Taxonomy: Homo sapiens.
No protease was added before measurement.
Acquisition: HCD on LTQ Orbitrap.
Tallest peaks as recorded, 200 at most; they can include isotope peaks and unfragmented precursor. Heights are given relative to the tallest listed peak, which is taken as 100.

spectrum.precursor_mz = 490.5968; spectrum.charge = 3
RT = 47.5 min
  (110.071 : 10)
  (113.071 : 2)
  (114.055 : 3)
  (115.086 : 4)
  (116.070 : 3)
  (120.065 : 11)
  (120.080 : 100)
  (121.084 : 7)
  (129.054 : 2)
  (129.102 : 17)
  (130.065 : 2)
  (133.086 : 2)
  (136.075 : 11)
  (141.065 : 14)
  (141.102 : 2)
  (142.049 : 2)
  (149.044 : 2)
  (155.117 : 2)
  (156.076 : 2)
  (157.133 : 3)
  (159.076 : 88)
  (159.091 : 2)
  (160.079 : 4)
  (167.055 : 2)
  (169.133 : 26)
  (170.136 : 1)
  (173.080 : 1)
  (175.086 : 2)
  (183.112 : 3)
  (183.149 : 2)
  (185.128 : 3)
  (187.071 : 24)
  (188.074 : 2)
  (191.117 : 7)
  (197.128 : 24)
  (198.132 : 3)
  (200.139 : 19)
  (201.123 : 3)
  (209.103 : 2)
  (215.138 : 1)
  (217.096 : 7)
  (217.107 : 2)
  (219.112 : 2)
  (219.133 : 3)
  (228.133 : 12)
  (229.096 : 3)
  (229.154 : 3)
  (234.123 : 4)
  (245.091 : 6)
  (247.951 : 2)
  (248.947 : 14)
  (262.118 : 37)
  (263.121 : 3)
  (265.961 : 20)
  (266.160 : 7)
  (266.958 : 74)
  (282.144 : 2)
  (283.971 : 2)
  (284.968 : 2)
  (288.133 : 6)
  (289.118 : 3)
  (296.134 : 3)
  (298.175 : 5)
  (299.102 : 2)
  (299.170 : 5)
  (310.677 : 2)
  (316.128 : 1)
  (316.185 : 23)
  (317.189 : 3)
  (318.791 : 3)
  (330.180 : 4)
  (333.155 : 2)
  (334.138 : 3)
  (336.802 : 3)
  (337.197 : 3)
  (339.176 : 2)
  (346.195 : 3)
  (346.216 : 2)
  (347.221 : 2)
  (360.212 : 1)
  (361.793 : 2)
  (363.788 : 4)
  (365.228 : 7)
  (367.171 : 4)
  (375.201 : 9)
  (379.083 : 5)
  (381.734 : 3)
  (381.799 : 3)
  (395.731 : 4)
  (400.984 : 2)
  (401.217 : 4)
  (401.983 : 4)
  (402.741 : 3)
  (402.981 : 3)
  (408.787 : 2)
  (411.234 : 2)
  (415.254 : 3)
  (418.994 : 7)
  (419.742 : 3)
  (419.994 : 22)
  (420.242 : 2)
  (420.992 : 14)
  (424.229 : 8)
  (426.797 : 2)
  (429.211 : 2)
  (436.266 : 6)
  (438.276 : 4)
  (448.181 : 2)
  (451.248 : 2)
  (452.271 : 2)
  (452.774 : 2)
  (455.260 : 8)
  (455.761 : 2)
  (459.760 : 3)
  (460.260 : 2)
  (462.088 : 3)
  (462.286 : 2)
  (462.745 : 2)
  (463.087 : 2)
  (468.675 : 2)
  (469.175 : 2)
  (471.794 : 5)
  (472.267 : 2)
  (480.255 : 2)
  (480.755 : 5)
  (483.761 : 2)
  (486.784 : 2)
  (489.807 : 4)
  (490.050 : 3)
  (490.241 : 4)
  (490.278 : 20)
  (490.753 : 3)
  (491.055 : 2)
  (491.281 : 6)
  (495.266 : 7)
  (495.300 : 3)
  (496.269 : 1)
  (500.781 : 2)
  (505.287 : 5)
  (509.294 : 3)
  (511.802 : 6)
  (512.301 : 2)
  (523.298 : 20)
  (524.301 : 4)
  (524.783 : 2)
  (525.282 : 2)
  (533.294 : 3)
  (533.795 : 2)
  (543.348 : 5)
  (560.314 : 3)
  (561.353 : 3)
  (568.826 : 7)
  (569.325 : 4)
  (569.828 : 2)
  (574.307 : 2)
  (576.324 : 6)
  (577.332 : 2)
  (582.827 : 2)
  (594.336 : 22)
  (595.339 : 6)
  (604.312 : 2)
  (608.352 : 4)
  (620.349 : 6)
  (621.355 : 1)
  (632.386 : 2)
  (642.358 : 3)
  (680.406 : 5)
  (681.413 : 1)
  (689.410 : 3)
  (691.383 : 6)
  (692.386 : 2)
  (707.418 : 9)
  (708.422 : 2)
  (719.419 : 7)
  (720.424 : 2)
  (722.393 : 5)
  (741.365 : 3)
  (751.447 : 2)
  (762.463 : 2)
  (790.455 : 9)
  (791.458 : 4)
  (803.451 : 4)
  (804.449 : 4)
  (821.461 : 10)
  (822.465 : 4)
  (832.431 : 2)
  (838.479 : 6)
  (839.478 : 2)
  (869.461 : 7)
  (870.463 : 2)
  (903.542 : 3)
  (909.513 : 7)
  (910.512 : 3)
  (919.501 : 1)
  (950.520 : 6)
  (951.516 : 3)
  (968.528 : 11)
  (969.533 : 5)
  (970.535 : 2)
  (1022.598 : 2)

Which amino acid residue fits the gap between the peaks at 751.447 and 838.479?
For a gap of 87.032, the match is serine (S), with residue mass 87.032.

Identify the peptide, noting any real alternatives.
DAFNLASAHKVPVT, 99%

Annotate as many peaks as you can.
imm. H (110.07); y1+ (120.07); imm. F (120.08); imm. F iso1 (121.08); a2+ (159.08); a2+ iso1 (160.08); b2+ (187.07); b2+ iso1 (188.07); y2-H2O+ (201.12); y2+ (219.13); int SAH (296.13); y3-H2O+ (298.18); int NLA (299.17); b3-H2O+ (316.13); y3+ (316.19); y3+ iso1 (317.19); int AFN (333.16); b3+ (334.14); int AHK (337.20); int HKV (365.23); int ASAH (367.17); int FNL (375.20); y4+ (415.25); y8++ (419.74); y8++ iso1 (420.24); int SAHK (424.23); int AHKV (436.27); b4+ (448.18); y9++ (455.26); y9++ iso1 (455.76); y10++ (511.80); y10++ iso1 (512.30); y5+ (543.35); y11-NH3++ (560.31); y11++ (568.83); y11++ iso1 (569.33); y11++ iso2 (569.83); y12++ (642.36); y6+ (680.41); y6+ iso1 (681.41); y7+ (751.45); y8+ (838.48); y8+ iso1 (839.48); y9+ (909.51); y9+ iso1 (910.51); y10+ (1022.60)

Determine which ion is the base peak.
The ion imm. F accounts for m/z 120.080: the immonium ion of phenylalanine.